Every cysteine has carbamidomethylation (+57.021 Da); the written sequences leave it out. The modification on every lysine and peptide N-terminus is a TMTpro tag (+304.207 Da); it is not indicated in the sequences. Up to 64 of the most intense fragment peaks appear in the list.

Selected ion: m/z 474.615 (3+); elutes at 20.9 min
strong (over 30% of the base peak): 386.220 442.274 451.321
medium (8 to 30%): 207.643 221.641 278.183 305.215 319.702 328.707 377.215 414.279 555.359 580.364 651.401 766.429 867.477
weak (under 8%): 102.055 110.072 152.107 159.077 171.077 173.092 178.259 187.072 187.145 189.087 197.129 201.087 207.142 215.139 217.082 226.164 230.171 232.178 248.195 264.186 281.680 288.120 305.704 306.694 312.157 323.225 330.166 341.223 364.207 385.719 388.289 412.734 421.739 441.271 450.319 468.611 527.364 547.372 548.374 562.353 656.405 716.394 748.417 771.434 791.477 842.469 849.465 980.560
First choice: HLTDAEK
Certainty: near certain, 99%
Lower-ranked matches: none close
Mods: only the fixed ones | Formula: C50[13C]14H106N12[15N]4O19 | Calculated monoisotopic mass: 1420.8171 Da | Share of listed intensity explained: 84% | Backbone bonds with an ion: 6 of 6 | Termini: one end was not made by the enzyme | Order not shown by the fragments: none
Peak assignments: imm. E at 102.055 | imm. H at 110.072 | int(DA-28) at 159.077 | int(AE-28) at 173.092 | int(DA) at 187.072 | int(LT-28) at 187.145 | int(TD-28) at 189.087 | int(LT-18) at 197.129 | int(AE) at 201.087 | int(LT) at 215.139 | int(TD) at 217.082 | b1^2 at 221.641 | y1^2 at 226.164 | b2^2 at 278.183 | y2-18^2 at 281.680 | int(TDA) at 288.120 | whole tag at 305.215 | int(LTD-18) at 312.157 | b3-18^2 at 319.702 | b3^2 at 328.707 | int(LTD) at 330.166 | b4-18^2 at 377.215 | b4^2 at 386.220 | b5-18^2 at 412.734 | a1 at 414.279 | b5^2 at 421.739 | b1 at 442.274 | y1 at 451.321 | precursor-18^3 at 468.611 | a2 at 527.364 | b2 at 555.359 | y2-18 at 562.353 | y2 at 580.364 | y3 at 651.401 | b3 at 656.405 | y4-18 at 748.417 | y4 at 766.429 | b4 at 771.434 | b5 at 842.469 | y5-18 at 849.465 | y5 at 867.477 | y6 at 980.560

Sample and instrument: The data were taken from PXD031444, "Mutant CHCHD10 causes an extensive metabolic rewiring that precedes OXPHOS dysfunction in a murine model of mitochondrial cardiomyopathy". Material from Mus musculus was analysed. Conditions of this sample: material: heart. Cleaved with trypsin. Setup: Orbitrap Fusion Lumos, HCD.